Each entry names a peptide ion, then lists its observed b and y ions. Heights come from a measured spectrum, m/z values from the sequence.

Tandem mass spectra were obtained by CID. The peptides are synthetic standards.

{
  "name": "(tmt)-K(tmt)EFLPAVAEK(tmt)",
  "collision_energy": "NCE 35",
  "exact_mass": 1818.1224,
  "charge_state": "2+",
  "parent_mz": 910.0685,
  "m_z": [376.276, 505.318, 537.342, 572.860, 576.355, 587.428, 616.858, 622.394, 657.913, 675.424, 716.471, 722.434, 746.461, 843.514, 863.539, 956.598, 976.623, 1073.676, 1103.666, 1144.713, 1232.709, 1243.781, 1314.819, 1443.861],
  "relInt": [28, 16, 1, 9, 32, 24, 1, 6, 6, 14, 30, 5, 7, 100, 41, 18, 70, 3, 26, 18, 25, 25, 14, 22],
  "ann": ["y1+", "y2+", "b5++", "b6++", "y3+", "b1+", "y9++", "b7++", "b8++", "y4+", "b2+", "b9++", "y5+", "y6+", "b3+", "y7+", "b4+", "b5+", "y8+", "b6+", "y9+", "b7+", "b8+", "b9+"]
}

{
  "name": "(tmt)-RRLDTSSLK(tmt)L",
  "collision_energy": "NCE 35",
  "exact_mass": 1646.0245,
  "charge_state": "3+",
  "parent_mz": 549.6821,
  "m_z": [271.690, 328.232, 386.271, 436.269, 479.785, 489.360, 496.795, 523.301, 579.843, 602.444, 631.388, 689.476, 758.472, 770.483, 776.508, 877.556, 992.583],
  "relInt": [8, 5, 100, 2, 2, 7, 6, 4, 2, 4, 3, 6, 1, 2, 5, 44, 1],
  "ann": ["b2++", "b3++", "b1+", "b5++", "b6++", "y2+", "y7++", "b7++", "b8++", "y3+", "y9++", "y4+", "b9++", "b4+", "y5+", "y6+", "y7+"]
}

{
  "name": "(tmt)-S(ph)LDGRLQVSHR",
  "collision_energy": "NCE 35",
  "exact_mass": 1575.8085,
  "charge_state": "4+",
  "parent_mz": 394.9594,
  "m_z": [175.119, 200.109, 299.179, 312.178, 318.186, 356.528, 370.214, 399.210, 476.775, 498.278, 534.289, 540.276, 589.810, 625.280, 626.337],
  "relInt": [2, 1, 1, 12, 54, 2, 100, 5, 6, 2, 2, 10, 3, 8, 2],
  "ann": ["y1+", "y3++", "y7+++", "y2+", "y8+++", "y9+++", "y6++", "y3+", "y8++", "y4+", "y9++", "b7++", "b8++", "b3+", "y5+"]
}

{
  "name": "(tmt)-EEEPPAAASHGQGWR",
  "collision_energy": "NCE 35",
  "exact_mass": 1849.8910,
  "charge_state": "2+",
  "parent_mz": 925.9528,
  "m_z": [359.213, 418.220, 488.255, 569.281, 603.300, 617.298, 653.317, 714.351, 717.347, 740.359, 745.857, 746.850, 811.404, 827.391, 838.897, 882.441, 898.428, 953.478, 969.465, 1024.515, 1040.502, 1111.547, 1137.555, 1234.608, 1248.606, 1305.627, 1363.650, 1433.686, 1492.693, 1676.787],
  "relInt": [12, 1, 27, 2, 6, 67, 2, 6, 3, 5, 4, 1, 1, 10, 3, 10, 9, 7, 6, 7, 4, 4, 10, 100, 3, 1, 12, 1, 6, 3],
  "ann": ["b1+", "y3+", "b2+", "y11++", "y5+", "b3+", "b11++", "b4+", "b12++", "y6+", "b13++", "y14++", "b5+", "y7+", "b14++", "b6+", "y8+", "b7+", "y9+", "b8+", "y10+", "b9+", "y11+", "y12+", "b10+", "b11+", "y13+", "b12+", "y14+", "b14+"]
}

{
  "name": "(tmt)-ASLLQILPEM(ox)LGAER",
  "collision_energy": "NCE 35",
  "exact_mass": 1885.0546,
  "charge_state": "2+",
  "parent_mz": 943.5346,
  "m_z": [388.239, 501.323, 545.304, 614.407, 742.466, 855.550, 918.435, 968.634, 1031.519, 1144.603, 1272.662],
  "relInt": [12, 38, 25, 38, 62, 88, 75, 100, 38, 25, 12],
  "ann": ["b2+", "b3+", "y5+", "b4+", "b5+", "b6+", "y8+", "b7+", "y9+", "y10+", "y11+"]
}

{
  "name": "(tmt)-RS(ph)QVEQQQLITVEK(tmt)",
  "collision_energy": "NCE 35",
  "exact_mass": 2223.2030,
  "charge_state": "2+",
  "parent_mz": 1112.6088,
  "m_z": [376.276, 386.271, 505.318, 530.334, 583.282, 594.363, 604.387, 647.311, 681.328, 703.853, 705.434, 760.395, 772.448, 780.397, 810.919, 818.518, 836.478, 909.439, 924.975, 931.603, 1037.498, 1059.661, 1165.556, 1187.720, 1293.615, 1315.778, 1406.699, 1444.821, 1519.783, 1543.889, 1620.831, 1671.948, 1719.899, 1838.946, 1848.942],
  "relInt": [52, 17, 47, 1, 5, 2, 30, 5, 5, 1, 100, 5, 1, 15, 2, 44, 2, 30, 23, 28, 26, 28, 8, 16, 17, 39, 19, 19, 28, 7, 2, 14, 17, 12, 13],
  "ann": ["y1+", "b1+", "y2+", "y7++", "b7++", "y8++", "y3+", "b8++", "b3+", "b9++", "y4+", "b10++", "y11++", "b4+", "b11++", "y5+", "y12++", "b5+", "b13++", "y6+", "b6+", "y7+", "b7+", "y8+", "b8+", "y9+", "b9+", "y10+", "b10+", "y11+", "b11+", "y12+", "b12+", "y13+", "b13+"]
}